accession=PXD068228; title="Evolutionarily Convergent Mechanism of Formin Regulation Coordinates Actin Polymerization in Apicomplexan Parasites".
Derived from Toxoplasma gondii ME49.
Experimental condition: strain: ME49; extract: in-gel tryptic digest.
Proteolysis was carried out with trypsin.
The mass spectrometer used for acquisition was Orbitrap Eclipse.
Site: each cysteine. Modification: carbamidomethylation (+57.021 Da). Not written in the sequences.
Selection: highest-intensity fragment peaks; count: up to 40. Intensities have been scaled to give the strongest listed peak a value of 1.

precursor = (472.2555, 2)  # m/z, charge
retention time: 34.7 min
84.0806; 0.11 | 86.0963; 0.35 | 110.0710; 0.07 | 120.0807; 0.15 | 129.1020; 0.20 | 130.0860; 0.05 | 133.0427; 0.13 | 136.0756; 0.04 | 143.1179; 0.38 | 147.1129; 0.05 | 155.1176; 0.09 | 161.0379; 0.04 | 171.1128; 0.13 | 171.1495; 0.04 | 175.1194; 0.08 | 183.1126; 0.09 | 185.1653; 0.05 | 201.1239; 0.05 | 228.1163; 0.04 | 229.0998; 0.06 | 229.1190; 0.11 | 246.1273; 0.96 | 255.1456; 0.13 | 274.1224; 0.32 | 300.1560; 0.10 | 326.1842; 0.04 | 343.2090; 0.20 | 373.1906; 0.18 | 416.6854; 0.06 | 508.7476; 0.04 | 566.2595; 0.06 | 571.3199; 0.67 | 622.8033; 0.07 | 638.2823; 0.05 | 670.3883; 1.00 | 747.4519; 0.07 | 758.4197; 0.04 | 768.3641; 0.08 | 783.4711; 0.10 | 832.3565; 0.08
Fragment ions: y1 +R 175.1194, y3 +AP 343.2090, y5 +VE 571.3199, y6 +V 670.3883, y7 +L 783.4711, b2 +CL 274.1224, b3 +V 373.1906, y2-NH3 255.1456, y3-NH3 326.1842, y4-NH3++ 228.1163, a1 133.0427, a2 246.1273, internal VE-CO 201.1239, internal VE 229.1190, internal VEA 300.1560, imm(L/I) 86.0963
Sequence: CLVVEAPR
Estimated probability: 0.99
Alternatives: -
Calculated mass: 942.4957 Da | Mass error: +0.8 ppm | Share of listed intensity explained: 68% | Cleavages seen: 5 of 7 | Residues whose order the peaks leave open: V4-E5, A6-P7